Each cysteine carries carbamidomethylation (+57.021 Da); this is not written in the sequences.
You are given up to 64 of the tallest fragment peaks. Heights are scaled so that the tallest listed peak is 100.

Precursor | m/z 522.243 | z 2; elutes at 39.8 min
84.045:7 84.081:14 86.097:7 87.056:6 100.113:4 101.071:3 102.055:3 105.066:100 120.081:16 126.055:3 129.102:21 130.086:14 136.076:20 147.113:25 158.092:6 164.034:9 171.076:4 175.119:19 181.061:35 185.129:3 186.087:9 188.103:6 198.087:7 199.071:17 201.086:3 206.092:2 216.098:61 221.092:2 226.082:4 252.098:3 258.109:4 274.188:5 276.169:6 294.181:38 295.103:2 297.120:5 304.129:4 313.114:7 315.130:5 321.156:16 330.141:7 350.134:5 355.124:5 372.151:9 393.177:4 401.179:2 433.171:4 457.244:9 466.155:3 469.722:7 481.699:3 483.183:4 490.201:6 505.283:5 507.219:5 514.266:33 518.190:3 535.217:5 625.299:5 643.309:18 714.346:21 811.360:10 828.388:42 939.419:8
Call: SQNAEGYFK
Match confidence: 0.99
Other possibilities: n/a
Formula: C46H66N12O16 | Share of listed intensity explained: 65% | Backbone bonds with an ion: 7 of 8 | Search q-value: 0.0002
Interpreted peaks:
b2	216.10
y7	828.39
y2	294.18
y4	514.27
y1	147.11
y1-H2O	129.10
y6	714.35
Imm-Y	136.08
y5	643.31
b2-NH3	199.07
Imm-F	120.08
Imm-K-NH3	84.08
y1-NH3	130.09
y7-NH3	811.36
internal NA	186.09
y3	457.24
internal NAEG	372.15
y8-NH3	939.42
b3	330.14
y8-H2O^2+	469.72
b3-NH3	313.11
Imm-E-H2O	84.05
b2-H2O	198.09
y2-H2O	276.17
a2	188.10
internal NA-CO	158.09
Imm-N	87.06
internal EGY	350.13
y5-H2O	625.30
internal NAE	315.13
internal NAE-H2O	297.12
internal AEG	258.11
Imm-Q	101.07
Imm-E	102.06
internal AE	201.09
internal GY	221.09
b4	401.18

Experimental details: Sample species: Segatella baroniae B14. Experimental condition: strain: B14; material: cells; medium: M2-B. The digestion used trypsin. Tandem mass spectra were obtained on Q Exactive HF by means of HCD fragmentation.